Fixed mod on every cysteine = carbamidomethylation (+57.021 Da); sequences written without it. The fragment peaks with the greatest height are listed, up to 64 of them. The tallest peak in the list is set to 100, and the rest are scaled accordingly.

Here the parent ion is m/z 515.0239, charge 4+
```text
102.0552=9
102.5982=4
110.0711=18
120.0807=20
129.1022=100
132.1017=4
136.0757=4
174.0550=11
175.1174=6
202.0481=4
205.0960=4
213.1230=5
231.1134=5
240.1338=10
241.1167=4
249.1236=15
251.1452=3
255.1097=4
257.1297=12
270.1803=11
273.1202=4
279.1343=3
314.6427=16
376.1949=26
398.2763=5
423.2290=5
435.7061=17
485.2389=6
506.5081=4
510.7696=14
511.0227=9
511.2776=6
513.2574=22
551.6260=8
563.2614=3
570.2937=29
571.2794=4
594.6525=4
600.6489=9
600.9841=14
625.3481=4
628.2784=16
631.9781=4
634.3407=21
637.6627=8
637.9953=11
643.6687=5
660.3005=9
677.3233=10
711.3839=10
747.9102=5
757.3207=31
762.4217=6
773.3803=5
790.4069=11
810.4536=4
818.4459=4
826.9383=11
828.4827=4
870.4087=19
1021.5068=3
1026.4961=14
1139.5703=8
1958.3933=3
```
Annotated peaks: y1 +R at 175.1174 | y3 +SN at 376.1949 | y4 +H at 513.2574 | y4²⁺ at 257.1297 | y5 +D at 628.2784 | y5²⁺ at 314.6427 | y6 +E at 757.3207 | y7 +I at 870.4087 | y7²⁺ at 435.7061 | y8²⁺ +V at 485.2389 | y9 +G at 1026.4961 | y10 +L at 1139.5703 | y10²⁺ at 570.2937 | y11²⁺ +K at 634.3407 | y11³⁺ at 423.2290 | y13²⁺ +NI at 747.9102 | y15²⁺ +GT at 826.9383 | y15³⁺ at 551.6260 | y16³⁺ +F at 600.6489 | y17³⁺ +E at 643.6687 | b6 at 677.3233 | b7 +I at 790.4069 | b2-H2O at 240.1338 | b2-NH3 at 241.1167 | b6-NH3 at 660.3005 | b7-NH3 at 773.3803 | precursor-NH3⁴⁺ at 510.7696 | internal-FG at 205.0960 | internal-GTN-H2O at 255.1097 | internal-LGV at 270.1803 | internal-GTN at 273.1202 | internal-KLGV at 398.2763 | immonium E at 102.0552 | immonium H at 110.0711 | immonium F at 120.0807 | precursor-NH3⁴⁺ iso1 at 511.0227 | precursor-NH3⁴⁺ iso2 at 511.2776 | y16³⁺ iso1 at 600.9841
Potential peptides:
  KEFGTNIKLGVIEDHSNR | 0.99
PTMs: none | Elemental formula: C89H145N27O29 | Error: -1.8 ppm | Matched intensity: 66% | Cleavages seen: 15 of 17 | Measured neutral mass: 2056.066 Da

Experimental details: Sample species: Homo sapiens. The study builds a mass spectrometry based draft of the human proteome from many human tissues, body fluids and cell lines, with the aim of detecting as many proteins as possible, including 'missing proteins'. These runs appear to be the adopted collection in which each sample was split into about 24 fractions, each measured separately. Fragmentation: HCD.